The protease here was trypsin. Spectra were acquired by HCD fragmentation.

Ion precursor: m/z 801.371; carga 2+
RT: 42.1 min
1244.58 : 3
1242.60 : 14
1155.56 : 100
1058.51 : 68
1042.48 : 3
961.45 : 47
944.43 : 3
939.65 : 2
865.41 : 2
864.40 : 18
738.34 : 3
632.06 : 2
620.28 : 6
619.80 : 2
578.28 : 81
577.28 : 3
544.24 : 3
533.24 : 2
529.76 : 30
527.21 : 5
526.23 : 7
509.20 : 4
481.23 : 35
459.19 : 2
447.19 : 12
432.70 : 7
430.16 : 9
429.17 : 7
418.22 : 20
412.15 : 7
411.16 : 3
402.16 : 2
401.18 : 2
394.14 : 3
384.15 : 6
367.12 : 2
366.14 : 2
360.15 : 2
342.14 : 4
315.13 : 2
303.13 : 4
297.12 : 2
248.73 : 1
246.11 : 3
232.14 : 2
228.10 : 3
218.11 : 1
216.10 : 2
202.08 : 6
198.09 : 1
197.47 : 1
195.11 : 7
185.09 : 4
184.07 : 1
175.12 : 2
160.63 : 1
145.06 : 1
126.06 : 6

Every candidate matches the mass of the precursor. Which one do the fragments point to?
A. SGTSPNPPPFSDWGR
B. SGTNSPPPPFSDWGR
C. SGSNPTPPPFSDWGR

Candidate B. In terms of matched b and y ions, the counts are 15 for A, 20 for B and 14 for C.

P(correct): 0.99
Fragment matches: 145.06 = b2, 175.12 = y1, 185.09 = internal-SP, 195.11 = internal-PP, 198.09 = internal-TN-18, 202.08 = internal-NS, 216.10 = internal-TN, 218.11 = a3, 228.10 = b3-18, 232.14 = y2, 246.11 = b3, 303.13 = internal-TNS, 342.14 = b4-18, 360.15 = b4, 418.22 = y3, 429.17 = b5-18, 430.16 = b5-17, 432.70 = y7^2, 447.19 = b5, 481.23 = y8^2, 526.23 = b6-18, 527.21 = b6-17, 529.76 = y9^2, 533.24 = y4, 544.24 = b6, 578.28 = y10^2, 620.28 = y5, 738.34 = b8, 864.40 = y7, 944.43 = y8-17, 961.45 = y8, 1058.51 = y9, 1155.56 = y10, 1242.60 = y11